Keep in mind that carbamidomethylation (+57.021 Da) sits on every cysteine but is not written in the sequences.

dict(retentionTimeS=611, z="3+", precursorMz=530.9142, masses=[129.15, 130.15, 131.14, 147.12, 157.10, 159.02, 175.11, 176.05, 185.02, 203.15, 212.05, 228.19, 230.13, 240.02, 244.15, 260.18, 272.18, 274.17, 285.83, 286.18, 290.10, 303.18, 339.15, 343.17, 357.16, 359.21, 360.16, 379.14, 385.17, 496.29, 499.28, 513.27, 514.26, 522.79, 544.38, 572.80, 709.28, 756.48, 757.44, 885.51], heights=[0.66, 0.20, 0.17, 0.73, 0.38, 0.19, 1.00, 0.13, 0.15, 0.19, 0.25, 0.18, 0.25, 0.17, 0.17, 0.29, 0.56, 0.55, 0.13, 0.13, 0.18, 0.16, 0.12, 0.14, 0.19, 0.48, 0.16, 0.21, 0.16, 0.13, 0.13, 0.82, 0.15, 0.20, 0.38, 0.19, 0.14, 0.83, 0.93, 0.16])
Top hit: SSDSASATQPDGKPSR
Chance of being right: 0.99
PTMs: none; Formula: C62H103N21O28; Theoretical neutral mass: 1589.7281 Da; Precursor error: -4.6 ppm; Intensity explained: 36%; Bonds covered: 4 of 15; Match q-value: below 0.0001; Protein's organism: Prymnesium parvum; Neutral mass: 1589.721 Da; Order not fixed by the main ion series: S1-D3, S4-Q9, P10-D11, G12-K13, P14-R16
Assignments: 175.11 y1 or b2; 756.48 y7; 147.12 a2; 359.21 y3; 157.10 y1-H2O or b2-H2O; 544.38 y5; 290.10 b3; 244.15 y2-H2O or y4^2; 360.16 y3 13C; 709.28 y14^2 or b15^2

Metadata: The sample was sourced from Prymnesium parvum. The sample: strain: 12B1; material: lyophilized cell pellet; extract: tryptic peptides (urea/SDS lysate). Proteins were subjected to digestion with trypsin. Acquisition details: instrument Orbitrap Fusion, fragmentation HCD. MS2 resolution: low (0.5 m/z tolerance).